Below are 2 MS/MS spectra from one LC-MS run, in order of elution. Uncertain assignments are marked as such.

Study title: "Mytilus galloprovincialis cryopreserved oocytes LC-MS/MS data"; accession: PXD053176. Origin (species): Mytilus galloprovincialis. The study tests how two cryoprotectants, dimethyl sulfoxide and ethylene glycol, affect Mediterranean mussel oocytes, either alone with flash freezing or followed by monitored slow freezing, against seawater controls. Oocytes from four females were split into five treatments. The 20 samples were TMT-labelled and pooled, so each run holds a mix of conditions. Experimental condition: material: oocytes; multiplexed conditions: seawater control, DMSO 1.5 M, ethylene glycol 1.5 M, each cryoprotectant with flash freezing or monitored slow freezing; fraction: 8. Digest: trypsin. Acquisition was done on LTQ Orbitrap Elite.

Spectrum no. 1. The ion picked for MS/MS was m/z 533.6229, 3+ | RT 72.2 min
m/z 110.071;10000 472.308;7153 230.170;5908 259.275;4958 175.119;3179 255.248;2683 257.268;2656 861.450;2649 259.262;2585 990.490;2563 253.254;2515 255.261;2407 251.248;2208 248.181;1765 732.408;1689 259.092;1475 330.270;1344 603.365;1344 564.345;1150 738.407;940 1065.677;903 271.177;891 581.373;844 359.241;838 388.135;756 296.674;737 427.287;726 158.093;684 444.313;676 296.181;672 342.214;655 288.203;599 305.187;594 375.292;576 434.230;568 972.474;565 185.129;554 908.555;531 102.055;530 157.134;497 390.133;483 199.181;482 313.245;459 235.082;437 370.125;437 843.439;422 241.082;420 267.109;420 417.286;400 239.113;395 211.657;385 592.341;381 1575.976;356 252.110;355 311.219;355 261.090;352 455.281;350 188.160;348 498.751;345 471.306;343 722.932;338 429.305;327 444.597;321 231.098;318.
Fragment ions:
175.12	y1 +R
288.20	y2 +L
359.24	y3 +A
603.37	y5 +ML
732.41	y6 +E
861.45	y7 +E
990.49	y8 +E
472.31	b2 +[+229.1629]-KN
305.19	b3^2 +H
738.41	b4 +E
434.23	b5^2 +E
498.75	b6^2 +E
158.09	y1-NH3
271.18	y2-NH3
342.21	y3-NH3
843.44	y7-H2O
972.47	y8-H2O
455.28	b2-NH3
592.34	b3-NH3
296.18	b3-H2O^2
296.67	b3-NH3^2
330.27	a1
444.31	a2
581.37	a3
157.13	LA-CO internal
185.13	LA internal
231.10	EE-CO internal
239.11	HE-CO internal
241.08	EE-H2O internal
252.11	NH internal
259.09	EE internal
261.09	EM internal
267.11	HE internal
370.13	EEE-H2O internal
388.14	EEE internal
390.13	EEM internal
102.06	imm. E
110.07	imm. H
230.17	cleaved tag
Likeliest peptide: [+229.1629]-KNHEEEMLALR
Assignment confidence: 50%
Alternative assignments: K[+229.1629]NHEEEMLALR, 45%
Observed mass: 1597.847 Da

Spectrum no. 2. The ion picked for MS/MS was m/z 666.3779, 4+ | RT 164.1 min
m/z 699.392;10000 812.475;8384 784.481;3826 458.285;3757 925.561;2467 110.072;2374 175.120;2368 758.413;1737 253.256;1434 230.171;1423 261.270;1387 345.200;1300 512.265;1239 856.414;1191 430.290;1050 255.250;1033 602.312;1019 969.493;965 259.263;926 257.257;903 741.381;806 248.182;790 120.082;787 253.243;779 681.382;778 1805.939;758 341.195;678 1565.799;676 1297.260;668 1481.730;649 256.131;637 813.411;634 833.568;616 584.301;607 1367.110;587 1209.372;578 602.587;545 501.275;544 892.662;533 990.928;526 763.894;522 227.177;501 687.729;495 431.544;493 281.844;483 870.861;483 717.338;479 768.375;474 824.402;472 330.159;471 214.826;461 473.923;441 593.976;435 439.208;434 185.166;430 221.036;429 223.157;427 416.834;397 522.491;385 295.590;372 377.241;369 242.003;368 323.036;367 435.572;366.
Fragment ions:
175.12	y1 +R
758.41	y6
345.20	b1 +[+229.1629]-D
458.29	b2 +L
699.39	b5 +PSG
812.48	b6 +L
925.56	b7 +L
741.38	y6-NH3
856.41	y7-NH3
969.49	y8-NH3
681.38	b5-H2O
430.29	a2
784.48	a6
227.18	LL internal
256.13	TGP internal
439.21	GPFH internal
110.07	imm. H
120.08	imm. F
230.17	cleaved tag
Likeliest peptide: [+229.1629]-DLPSGLLLVTGPFHLN[+0.9840]GC[+57.0215]PLRR
Assignment confidence: 90%
Elemental formula: C117[13C]4H197N32[15N]O32S
Precursor mass error: +7.4 ppm
Observed mass: 2661.482 Da